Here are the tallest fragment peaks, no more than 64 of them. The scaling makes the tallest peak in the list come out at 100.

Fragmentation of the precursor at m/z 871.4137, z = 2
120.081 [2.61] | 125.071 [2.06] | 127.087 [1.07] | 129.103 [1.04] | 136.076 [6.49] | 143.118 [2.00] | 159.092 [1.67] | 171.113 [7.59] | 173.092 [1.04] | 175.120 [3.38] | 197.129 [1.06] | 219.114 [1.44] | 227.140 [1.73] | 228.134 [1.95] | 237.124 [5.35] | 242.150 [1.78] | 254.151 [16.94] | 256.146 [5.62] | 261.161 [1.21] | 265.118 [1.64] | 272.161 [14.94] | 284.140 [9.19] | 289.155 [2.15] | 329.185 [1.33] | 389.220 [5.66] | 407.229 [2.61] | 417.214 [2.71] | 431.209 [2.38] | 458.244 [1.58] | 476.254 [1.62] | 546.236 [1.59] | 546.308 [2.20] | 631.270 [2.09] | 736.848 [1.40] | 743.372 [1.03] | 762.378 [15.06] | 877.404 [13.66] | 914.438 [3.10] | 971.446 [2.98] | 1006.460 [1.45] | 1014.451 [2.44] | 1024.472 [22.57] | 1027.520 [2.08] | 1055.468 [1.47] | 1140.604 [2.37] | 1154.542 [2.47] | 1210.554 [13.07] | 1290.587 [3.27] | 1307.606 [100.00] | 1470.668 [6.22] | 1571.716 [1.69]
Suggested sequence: VATYPWFDSETNGVR
How sure: very strong, 99%
Mods: none
Chemical formula: C79H112N20O25
Monoisotopic mass: 1740.8107 Da
Matched intensity: 83%
Bond coverage: 8 of 14
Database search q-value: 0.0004
Neutral mass: 1740.813 Da
Residues the ladder does not order: V1-A2, S9-V14
Peak labels:
| m/z | ion |
|---|---|
| 1307.606 | y11 |
| 1024.472 | y9 |
| 254.151 | b3-H2O |
| 762.378 | y7 |
| 272.161 | b3 |
| 877.404 | y8 |
| 1210.554 | y10 |
| 284.140 | int PW |
| 171.113 | b2 |
| 136.076 | imm. Y |
| 1470.668 | y12 |
| 256.146 | int PW-CO |
| 237.124 | int TY-CO |
| 175.120 | y1 |
| 1290.587 | y11-NH3 |
| 417.214 | b4-H2O |
| 120.081 | imm. F |
| 431.209 | int PWF |
| 143.118 | a2 |
| 1571.716 | y13 |
| 159.092 | imm. W |
| 265.118 | int TY |
| 546.236 | int PWFD |
| 1006.460 | y9-H2O |
| 173.092 | int AT |

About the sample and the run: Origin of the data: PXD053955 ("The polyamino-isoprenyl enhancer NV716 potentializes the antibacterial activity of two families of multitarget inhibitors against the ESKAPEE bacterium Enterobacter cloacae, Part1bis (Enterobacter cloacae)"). Sample species: Enterobacter cloacae. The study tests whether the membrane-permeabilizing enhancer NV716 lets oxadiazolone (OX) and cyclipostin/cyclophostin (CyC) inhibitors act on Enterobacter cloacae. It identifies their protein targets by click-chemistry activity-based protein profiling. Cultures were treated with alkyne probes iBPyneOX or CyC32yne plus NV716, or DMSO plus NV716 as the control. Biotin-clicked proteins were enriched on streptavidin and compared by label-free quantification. The sample: strain: ATCC 23355; material: cell lysate; extract: streptavidin enrichment of click-labelled proteins. The digesting enzyme was trypsin. The mass spectrometer was Q Exactive Plus. The peak lists were processed by MaxQuant, which moves fragments of known charge to their 1+ m/z.